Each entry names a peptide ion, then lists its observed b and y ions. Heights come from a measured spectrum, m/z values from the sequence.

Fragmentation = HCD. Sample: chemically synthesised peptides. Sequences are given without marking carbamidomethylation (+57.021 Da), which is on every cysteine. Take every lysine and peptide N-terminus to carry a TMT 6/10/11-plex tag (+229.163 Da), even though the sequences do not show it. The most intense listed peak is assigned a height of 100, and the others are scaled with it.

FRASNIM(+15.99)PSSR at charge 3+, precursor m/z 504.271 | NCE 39
{175.119, 100} (y_1)
{223.622, 29} (y_4++)
{262.151, 13} (y_2)
{267.173, 32} (b_2++)
{302.692, 7} (b_3++)
{346.208, 9} (b_4++)
{349.183, 18} (y_3)
{377.239, 9} (b_1)
{446.236, 87} (y_4)
{459.772, 77} (b_6++)
{533.289, 24} (b_7++)
{625.332, 4} (b_9++)
{706.355, 5} (y_6)
{805.452, 11} (b_5)
{918.536, 6} (b_6)

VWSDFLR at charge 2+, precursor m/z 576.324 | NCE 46
{175.119, 100} (y_1)
{288.203, 10} (y_2)
{329.239, 50} (b_1)
{435.271, 60} (y_3)
{515.318, 15} (b_2)
{550.298, 5} (y_4)
{602.350, 11} (b_3)
{637.330, 6} (y_5)
{717.377, 93} (b_4)
{823.410, 9} (y_6)
{864.445, 5} (b_5)

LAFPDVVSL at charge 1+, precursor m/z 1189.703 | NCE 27
{343.254, 17} (b_1)
{414.291, 35} (b_2)
{561.360, 100} (b_3)
{629.350, 15} (y_6)
{658.413, 2} (b_4)
{773.440, 44} (b_5)
{776.419, 7} (y_7)
{847.456, 3} (y_8)
{872.508, 31} (b_6)
{971.576, 38} (b_7)
{1058.608, 11} (b_8)

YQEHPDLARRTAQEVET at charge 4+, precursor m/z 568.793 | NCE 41
{120.066, 44} (y_1)
{393.234, 28} (b_1)
{394.200, 28} (b_4++)
{500.240, 13} (b_6++)
{521.292, 56} (b_2)
{545.286, 2} (y_9++)
{556.632, 6} (b_12+++)
{599.318, 13} (b_13+++)
{637.347, 22} (y_11++)
{642.332, 63} (b_14+++)
{650.335, 100} (b_3)
{670.351, 11} (b_9++)
{675.355, 10} (b_15+++)
{694.860, 3} (y_12++)
{718.369, 7} (b_16+++)
{743.386, 35} (y_13++)
{787.394, 18} (b_4)
{811.916, 5} (y_14++)
{834.444, 2} (b_12++)
{876.437, 2} (y_15++)
{884.446, 3} (b_5)
{940.466, 3} (y_16++)
{962.995, 3} (b_14++)
{999.473, 12} (b_6)

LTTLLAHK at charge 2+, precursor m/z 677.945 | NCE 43
{343.254, 60} (b_1)
{376.276, 100} (y_1)
{444.302, 37} (b_2)
{513.335, 83} (y_2)
{545.350, 76} (b_3)
{584.372, 37} (y_3)
{658.434, 78} (b_4)
{697.456, 28} (y_4)
{771.518, 62} (b_5)
{810.540, 11} (y_5)
{842.555, 32} (b_6)

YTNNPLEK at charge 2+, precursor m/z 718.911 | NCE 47
{358.231, 52} (y_4++)
{376.276, 93} (y_1)
{393.234, 100} (b_1)
{494.281, 37} (b_2)
{505.318, 38} (y_2)
{608.324, 41} (b_3)
{618.402, 11} (y_3)
{715.455, 36} (y_4)
{722.367, 40} (b_4)
{819.420, 7} (b_5)
{829.498, 5} (y_5)
{932.504, 2} (b_6)
{943.541, 1} (y_6)

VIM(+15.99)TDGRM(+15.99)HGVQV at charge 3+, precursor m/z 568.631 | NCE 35
{118.086, 20} (y_1)
{246.145, 52} (y_2)
{329.239, 36} (b_1)
{345.213, 4} (y_3)
{402.235, 2} (y_4)
{442.323, 54} (b_2)
{450.229, 21} (y_8++)
{507.743, 2} (y_9++)
{509.781, 18} (b_7++)
{539.294, 4} (y_5)
{583.299, 20} (b_8++)
{589.358, 12} (b_3)
{680.339, 100} (b_10++)
{729.873, 79} (b_11++)
{793.903, 5} (b_12++)
{805.433, 39} (b_5)
{899.452, 2} (y_8)

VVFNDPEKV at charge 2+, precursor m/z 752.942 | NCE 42
{329.239, 86} (b_1)
{428.307, 44} (b_2)
{475.344, 26} (y_2)
{575.375, 15} (b_3)
{604.387, 6} (y_3)
{689.418, 11} (b_4)
{694.403, 3} (b_8++)
{701.440, 100} (y_4)
{804.445, 52} (b_5)
{816.466, 5} (y_5)
{930.509, 5} (y_6)
{1030.541, 3} (b_7)
{1077.578, 7} (y_7)
{1176.646, 5} (y_8)